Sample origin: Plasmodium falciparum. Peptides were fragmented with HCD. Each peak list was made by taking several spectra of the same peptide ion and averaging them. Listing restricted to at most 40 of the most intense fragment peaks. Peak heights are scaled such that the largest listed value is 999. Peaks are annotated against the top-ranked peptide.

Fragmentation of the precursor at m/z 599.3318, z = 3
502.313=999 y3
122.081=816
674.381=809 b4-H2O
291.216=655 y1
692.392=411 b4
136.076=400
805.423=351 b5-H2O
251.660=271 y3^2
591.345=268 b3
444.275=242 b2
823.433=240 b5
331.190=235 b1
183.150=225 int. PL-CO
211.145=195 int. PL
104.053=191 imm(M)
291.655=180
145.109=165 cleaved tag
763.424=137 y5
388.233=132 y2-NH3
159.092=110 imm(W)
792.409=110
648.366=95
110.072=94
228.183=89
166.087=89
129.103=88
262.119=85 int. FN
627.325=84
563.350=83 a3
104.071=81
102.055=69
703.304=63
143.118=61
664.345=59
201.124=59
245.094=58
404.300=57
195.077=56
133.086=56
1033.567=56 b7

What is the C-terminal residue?
K, lysine.

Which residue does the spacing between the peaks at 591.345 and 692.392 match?
Delta = 101.047; match: threonine (T) (residue mass 101.048).

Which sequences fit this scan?
1. (+144.10)-WIFTMPLFNPNK(+144.10) 99%

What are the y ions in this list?
y1, y3 and y5.

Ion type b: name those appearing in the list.
b1, b2, b3, b4, b5 and b7.

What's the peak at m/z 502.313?
That's y3 at m/z 502.313, in other words the last 3 residues (PNK), charge 1+.